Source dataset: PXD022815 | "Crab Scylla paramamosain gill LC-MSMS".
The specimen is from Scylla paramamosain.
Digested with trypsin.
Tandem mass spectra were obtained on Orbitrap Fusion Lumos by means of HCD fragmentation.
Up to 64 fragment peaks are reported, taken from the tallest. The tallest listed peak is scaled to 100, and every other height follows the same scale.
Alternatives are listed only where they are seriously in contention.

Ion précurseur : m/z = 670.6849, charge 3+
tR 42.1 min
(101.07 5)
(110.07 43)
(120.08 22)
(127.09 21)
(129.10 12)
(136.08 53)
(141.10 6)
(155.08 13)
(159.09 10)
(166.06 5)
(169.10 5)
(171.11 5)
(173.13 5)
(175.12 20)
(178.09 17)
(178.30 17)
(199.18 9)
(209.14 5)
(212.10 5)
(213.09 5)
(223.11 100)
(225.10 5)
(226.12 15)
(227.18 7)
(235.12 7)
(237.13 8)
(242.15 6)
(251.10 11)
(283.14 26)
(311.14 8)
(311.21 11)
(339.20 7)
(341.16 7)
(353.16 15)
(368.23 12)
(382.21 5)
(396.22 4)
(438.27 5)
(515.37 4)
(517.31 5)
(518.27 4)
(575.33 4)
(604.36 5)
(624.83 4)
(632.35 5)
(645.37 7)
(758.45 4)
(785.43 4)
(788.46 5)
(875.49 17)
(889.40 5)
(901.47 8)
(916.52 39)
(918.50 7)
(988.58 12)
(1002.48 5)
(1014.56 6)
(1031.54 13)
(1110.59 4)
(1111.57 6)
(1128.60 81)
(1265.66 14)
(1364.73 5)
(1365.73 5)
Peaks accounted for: 101.07 = Q immonium, 110.07 = H immonium, 127.09 = int. GP-CO, 136.08 = Y immonium, 141.10 = int. PA-CO, 155.08 = int. GP, 169.10 = int. PA, 171.11 = int. GI, 175.12 = y1, 209.14 = int. VH-CO, 213.09 = int. PD, 223.11 = a2, 226.12 = int. GPA, 235.12 = int. HP, 237.13 = int. VH, 242.15 = int. LQ, 251.10 = b2, 339.20 = int. PAGI, 438.27 = int. PAGIV, 517.31 = y4, 575.33 = int. PAGIVH, 645.37 = y5, 758.45 = y6, 916.52 = y8, 1031.54 = y9, 1110.59 = y10-H2O, 1111.57 = y10-NH3, 1128.60 = y10, 1265.66 = y11, 1364.73 = y12, 1365.73 = y12 isotope
Top candidate: SYGPAGIVHPDGTLQQLTR, 99%
PTMs: none
Chemical formula: C88H140N26O28
Calculated mass: 2009.0330 Da
Precursor error: -0.1 ppm
Intensity explained: 64%
Backbone bonds with an ion: 10 of 18
Protein match: Cuticle protein (O3P69_006752, A0AAW0U286)
Species: Scylla paramamosain
Observed mass: 2009.033 Da
Specificity: one end was not made by the enzyme